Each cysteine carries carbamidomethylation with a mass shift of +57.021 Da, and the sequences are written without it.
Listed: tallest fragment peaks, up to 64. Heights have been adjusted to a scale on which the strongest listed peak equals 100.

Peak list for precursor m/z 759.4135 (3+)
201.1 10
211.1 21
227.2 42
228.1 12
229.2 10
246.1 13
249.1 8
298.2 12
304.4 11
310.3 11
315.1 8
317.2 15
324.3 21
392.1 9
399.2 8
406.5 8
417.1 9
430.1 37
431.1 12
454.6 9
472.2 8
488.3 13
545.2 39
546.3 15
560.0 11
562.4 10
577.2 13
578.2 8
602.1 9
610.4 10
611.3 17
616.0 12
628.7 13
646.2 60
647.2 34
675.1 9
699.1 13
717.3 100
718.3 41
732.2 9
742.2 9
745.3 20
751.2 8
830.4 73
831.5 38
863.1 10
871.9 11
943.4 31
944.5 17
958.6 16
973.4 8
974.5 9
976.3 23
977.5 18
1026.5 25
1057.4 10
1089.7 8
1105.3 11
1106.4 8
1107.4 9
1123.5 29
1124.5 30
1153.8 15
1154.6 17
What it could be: {"IIATFEDGEFPLLLATDIAAR": 0.99}
Elemental formula: C105H166N24O32
Calculated mass: 2275.2100 Da
Intensity explained: 58%
Cleavages seen: 13 of 20
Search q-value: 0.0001
Source protein: Probable ATP-dependent RNA helicase YfmL (yfmL, O34750)
Location: 283-303
Order not fixed by the main ion series: F5-E9, P11-L12, A20-R21
Annotated peaks:
- 227.2: b2+
- 246.1: y2+
- 298.2: b3+
- 317.2: y3+
- 399.2: b4+
- 430.1: y4+
- 431.1: y4+ isotope
- 472.2: y9++
- 545.2: y5+
- 562.4: b10++
- 577.2: y11++
- 646.2: y6+
- 647.2: y6+ isotope
- 717.3: y7+
- 718.3: y7+ isotope
- 830.4: y8+
- 831.5: y8+ isotope
- 943.4: y9+
- 944.5: y9+ isotope
- 976.3: b9+
- 977.5: b9+ isotope
- 1123.5: b10+
- 1153.8: y11+

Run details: Biological source: Bacillus subtilis subsp. subtilis NCIB 3610 = ATCC 6051 = DSM 10. The protease here was trypsin. Fragmented by HCD. Fragment tolerance: 0.5 m/z.